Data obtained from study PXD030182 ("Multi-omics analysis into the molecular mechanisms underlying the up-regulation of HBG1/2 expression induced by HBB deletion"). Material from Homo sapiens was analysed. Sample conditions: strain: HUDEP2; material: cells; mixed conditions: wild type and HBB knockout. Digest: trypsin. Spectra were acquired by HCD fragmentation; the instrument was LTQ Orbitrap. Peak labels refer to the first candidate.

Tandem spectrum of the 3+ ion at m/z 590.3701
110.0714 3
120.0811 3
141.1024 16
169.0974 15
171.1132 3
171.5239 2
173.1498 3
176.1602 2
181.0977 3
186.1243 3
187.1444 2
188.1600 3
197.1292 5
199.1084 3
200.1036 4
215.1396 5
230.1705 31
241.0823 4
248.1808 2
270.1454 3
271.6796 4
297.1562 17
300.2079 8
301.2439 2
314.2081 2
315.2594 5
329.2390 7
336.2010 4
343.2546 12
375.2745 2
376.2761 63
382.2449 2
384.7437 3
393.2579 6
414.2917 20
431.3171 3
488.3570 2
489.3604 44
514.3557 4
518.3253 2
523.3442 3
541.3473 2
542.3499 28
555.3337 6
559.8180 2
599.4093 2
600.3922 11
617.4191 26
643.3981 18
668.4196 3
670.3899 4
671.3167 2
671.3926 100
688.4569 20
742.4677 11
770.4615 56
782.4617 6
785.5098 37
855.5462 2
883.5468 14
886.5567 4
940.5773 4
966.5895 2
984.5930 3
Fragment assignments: internal PA-CO 141.1024; internal PA 169.0974; internal TP-CO 171.1132; internal TP-H2O 181.0977; internal LT-CO 187.1444; internal LT-H2O 197.1292; internal TP 199.1084; internal AQ 200.1036; internal LT 215.1396; cleaved tag 230.1705; internal TPA 270.1454; internal PAQ 297.1562; internal VLT 314.2081; a1 315.2594; b1 343.2546; y1 376.2761; y5-NH3++ 384.7437; y5++ 393.2579; b2 414.2917; y2 489.3604; a3 514.3557; y8-NH3++ 541.3473; b3 542.3499; y3-H2O 599.4093; y3-NH3 600.3922; y3 617.4191; a4 643.3981; b4 671.3926; y4 688.4569; a5 742.4677; b5 770.4615; y5 785.5098; a6 855.5462; b6 883.5468; y6 886.5567; b7-H2O 966.5895; b7 984.5930
Plausible peptides:
1. [TMT6plex]-LAQEVLTPAQIK[TMT6plex] [99%]
Elemental formula: C75[13C]8H143N17[15N]2O22 | Intensity explained: 87% | Source protein: LanC-like protein 3 (LANCL3, Q6ZV70) | Location: 188-199 | Taxon: Homo sapiens | Neutral mass: 1768.088 Da | Residues the ladder does not order: none